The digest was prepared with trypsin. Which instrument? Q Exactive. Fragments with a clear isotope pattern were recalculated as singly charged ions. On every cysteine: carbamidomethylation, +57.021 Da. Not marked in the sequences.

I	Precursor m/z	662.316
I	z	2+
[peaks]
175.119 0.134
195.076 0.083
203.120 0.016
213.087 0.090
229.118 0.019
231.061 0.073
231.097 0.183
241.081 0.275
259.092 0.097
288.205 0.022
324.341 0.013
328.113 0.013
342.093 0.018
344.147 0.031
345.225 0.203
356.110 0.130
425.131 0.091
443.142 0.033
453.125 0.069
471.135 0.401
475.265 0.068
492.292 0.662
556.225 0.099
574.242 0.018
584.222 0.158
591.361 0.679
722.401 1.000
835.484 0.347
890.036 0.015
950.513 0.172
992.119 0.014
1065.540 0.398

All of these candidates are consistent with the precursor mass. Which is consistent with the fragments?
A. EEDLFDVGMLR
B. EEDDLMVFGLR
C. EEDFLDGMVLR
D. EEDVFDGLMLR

Choose B, EEDDLMVFGLR. Matched fragment ions of the b and y series: 5 for A, 10 for B, 5 for C and 5 for D.

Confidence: 0.99
Ion assignments:
175.12,y1
229.12,internal-DL
231.06,internal-DD
231.10,a2
241.08,b2-18
259.09,b2
288.21,y2
344.15,internal-DDL
345.23,y3
356.11,b3-18
471.14,b4-18
475.27,y4-17
492.29,y4
584.22,b5-18
591.36,y5
722.40,y6
835.48,y7
950.51,y8
1065.54,y9